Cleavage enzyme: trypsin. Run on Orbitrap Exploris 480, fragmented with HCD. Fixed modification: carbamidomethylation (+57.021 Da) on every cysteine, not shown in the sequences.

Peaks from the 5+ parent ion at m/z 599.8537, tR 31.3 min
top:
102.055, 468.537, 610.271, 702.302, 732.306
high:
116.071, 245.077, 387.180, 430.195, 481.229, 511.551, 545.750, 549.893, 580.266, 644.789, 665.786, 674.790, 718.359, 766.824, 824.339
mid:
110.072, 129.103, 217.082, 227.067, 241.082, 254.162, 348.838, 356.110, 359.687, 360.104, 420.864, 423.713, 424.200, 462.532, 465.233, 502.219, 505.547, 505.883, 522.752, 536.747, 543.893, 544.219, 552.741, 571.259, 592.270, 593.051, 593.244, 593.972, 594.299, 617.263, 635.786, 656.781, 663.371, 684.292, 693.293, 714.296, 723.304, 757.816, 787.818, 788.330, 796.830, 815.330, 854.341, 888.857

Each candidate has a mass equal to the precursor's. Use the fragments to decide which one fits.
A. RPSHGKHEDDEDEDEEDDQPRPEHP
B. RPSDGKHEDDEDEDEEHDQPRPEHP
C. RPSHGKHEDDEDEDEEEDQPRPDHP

C, RPSHGKHEDDEDEDEEEDQPRPDHP. b and y ions matched: 23 for A, 2 for B and 26 for C.

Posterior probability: 98%
Peak assignments: y1 at 116.071 | y6 at 718.359 | y6 2+ at 359.687 | y7 2+ at 423.713 | y8 2+ at 481.229 | y9 2+ at 545.750 | y10 2+ at 610.271 | y11 2+ at 674.790 | y12 2+ at 732.306 | y13 2+ at 796.830 | y14 2+ at 854.341 | b2 at 254.162 | b6 at 663.371 | b9 2+ at 522.752 | b9 3+ at 348.838 | b10 2+ at 580.266 | b10 3+ at 387.180 | b11 2+ at 644.789 | b11 3+ at 430.195 | b12 2+ at 702.302 | b12 3+ at 468.537 | b13 2+ at 766.824 | b13 3+ at 511.551 | b14 2+ at 824.339 | b14 3+ at 549.893 | b15 2+ at 888.857 | y9-H2O 2+ at 536.747 | y11-H2O 2+ at 665.786 | y12-H2O 2+ at 723.304 | y13-H2O 2+ at 787.818 | b10-H2O 2+ at 571.259 | b11-H2O 2+ at 635.786 | b12-H2O 2+ at 693.293 | b13-H2O 2+ at 757.816 | b14-H2O 2+ at 815.330 | int. ED-CO at 217.082 | int. ED-H2O at 227.067 | int. ED at 245.077 | int. EDD at 360.104 | Imm-E at 102.055 | Imm-H at 110.072